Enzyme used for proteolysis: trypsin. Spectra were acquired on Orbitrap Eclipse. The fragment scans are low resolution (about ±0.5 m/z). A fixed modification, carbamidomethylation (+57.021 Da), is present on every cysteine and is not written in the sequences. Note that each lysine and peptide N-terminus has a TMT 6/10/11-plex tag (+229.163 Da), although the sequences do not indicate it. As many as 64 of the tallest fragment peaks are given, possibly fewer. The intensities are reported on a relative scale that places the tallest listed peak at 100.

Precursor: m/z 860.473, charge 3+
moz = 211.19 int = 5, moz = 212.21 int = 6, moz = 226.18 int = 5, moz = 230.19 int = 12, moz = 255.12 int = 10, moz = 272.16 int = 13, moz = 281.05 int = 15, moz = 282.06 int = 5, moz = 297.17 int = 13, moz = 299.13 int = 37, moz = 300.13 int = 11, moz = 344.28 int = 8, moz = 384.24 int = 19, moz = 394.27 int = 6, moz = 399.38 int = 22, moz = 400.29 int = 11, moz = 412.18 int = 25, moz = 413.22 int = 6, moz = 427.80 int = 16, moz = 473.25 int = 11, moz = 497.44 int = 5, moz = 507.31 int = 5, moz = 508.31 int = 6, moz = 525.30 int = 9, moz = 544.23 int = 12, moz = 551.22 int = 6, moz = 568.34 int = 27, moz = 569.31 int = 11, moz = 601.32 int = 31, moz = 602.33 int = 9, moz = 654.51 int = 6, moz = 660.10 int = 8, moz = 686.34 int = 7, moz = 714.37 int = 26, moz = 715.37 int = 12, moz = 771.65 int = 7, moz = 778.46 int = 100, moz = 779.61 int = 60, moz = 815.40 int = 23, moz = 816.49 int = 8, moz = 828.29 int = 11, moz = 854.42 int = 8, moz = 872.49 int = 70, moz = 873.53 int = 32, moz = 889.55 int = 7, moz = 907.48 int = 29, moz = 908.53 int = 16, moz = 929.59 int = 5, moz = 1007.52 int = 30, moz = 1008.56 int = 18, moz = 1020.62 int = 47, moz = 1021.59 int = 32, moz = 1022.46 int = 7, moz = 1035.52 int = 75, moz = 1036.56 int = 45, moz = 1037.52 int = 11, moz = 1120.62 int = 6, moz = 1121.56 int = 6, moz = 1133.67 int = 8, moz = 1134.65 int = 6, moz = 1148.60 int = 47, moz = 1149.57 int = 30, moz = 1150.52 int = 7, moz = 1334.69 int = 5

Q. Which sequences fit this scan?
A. NEAGLTGYIPSNILEPLPAGAPR
ID confidence: high

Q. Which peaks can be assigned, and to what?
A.
- y(2)-17, 255.12
- y(2), 272.16
- b(1), 344.28
- b(2), 473.25
- b(3), 544.23
- y(6)-17, 551.22
- y(6), 568.34
- y(6) M+1, 569.31
- b(4), 601.32
- b(4) M+1, 602.33
- a(5), 686.34
- b(5), 714.37
- b(5) M+1, 715.37
- b(13)-18^2+, 771.65
- y(8), 778.46
- y(8) M+1, 779.61
- b(6), 815.40
- b(6) M+1, 816.49
- b(7), 872.49
- b(7) M+1, 873.53
- y(9)-18, 889.55
- y(9), 907.48
- y(9) M+1, 908.53
- a(8), 1007.52
- y(10), 1020.62
- y(10) M+1, 1021.59
- b(8), 1035.52
- b(8) M+1, 1036.56
- a(9), 1120.62
- y(11), 1133.67
- y(11) M+1, 1134.65
- b(9), 1148.60
- b(9) M+1, 1149.57
- y(13), 1334.69

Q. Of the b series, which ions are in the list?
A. b1, b2, b3, b4, b5, b6, b7, b8 and b9.

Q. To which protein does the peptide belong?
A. Epidermal growth factor receptor kinase substrate 8-like protein 3 (Eps8l3, Q91WL0), residues 498 to 520.

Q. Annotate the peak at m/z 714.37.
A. At m/z 714.37: b(5), corresponding to the first 5 residues (NEAGL), charge 1+.